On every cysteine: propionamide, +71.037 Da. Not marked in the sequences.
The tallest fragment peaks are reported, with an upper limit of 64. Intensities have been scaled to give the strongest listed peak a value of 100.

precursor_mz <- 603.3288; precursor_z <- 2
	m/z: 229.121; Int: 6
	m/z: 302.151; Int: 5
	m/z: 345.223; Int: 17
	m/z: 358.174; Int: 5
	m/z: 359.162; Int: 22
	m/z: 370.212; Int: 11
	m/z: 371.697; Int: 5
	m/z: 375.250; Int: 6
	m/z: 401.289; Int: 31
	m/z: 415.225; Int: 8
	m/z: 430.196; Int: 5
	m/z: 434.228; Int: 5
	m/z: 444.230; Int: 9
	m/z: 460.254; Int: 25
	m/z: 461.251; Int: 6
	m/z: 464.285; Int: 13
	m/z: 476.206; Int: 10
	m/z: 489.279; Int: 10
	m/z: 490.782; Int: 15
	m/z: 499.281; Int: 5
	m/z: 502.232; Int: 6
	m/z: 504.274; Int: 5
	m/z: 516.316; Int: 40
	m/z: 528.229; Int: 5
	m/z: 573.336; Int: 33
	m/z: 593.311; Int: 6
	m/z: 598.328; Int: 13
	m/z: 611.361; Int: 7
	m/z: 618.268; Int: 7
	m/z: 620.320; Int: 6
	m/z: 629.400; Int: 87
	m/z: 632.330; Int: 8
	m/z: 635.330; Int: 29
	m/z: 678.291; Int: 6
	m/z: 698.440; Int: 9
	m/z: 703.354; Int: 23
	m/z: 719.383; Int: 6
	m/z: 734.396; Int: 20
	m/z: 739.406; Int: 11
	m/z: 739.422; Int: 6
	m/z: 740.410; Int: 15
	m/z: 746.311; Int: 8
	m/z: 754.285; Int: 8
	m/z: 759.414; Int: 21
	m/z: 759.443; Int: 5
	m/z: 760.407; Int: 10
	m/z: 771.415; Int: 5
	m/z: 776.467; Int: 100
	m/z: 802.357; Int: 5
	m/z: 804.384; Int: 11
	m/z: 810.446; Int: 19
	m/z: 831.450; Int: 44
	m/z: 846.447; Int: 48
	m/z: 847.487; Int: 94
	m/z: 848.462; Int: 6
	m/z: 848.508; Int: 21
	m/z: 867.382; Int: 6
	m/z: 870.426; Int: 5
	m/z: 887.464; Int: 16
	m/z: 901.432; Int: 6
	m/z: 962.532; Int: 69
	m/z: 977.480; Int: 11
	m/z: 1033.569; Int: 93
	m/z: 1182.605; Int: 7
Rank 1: TAADAFLDLIR
Certainty: 0.99
Other possibilities: none in contention
PTMs: none; Backbone bonds with an ion: 7 of 10; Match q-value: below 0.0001; Source protein: Excitatory amino acid transporter 1 (SLC1A3, P43003); Position in protein: 165-175; Protein's organism: Homo sapiens; Observed mass: 1204.643 Da
Peak labels:
ion	m/z
y3 +LIR	401.289
y4 +D	516.316
y5 +L	629.400
y6 +F	776.467
y8 +DA	962.532
y9 +A	1033.569
b4	359.162
b5 +A	430.196
y4-17	499.281
y6-17	759.443
internal LD	229.121

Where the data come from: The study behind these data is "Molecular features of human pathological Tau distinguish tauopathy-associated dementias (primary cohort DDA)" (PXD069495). Source species: Homo sapiens. Proteins were cut into peptides with trypsin. Data were collected on timsTOF Pro.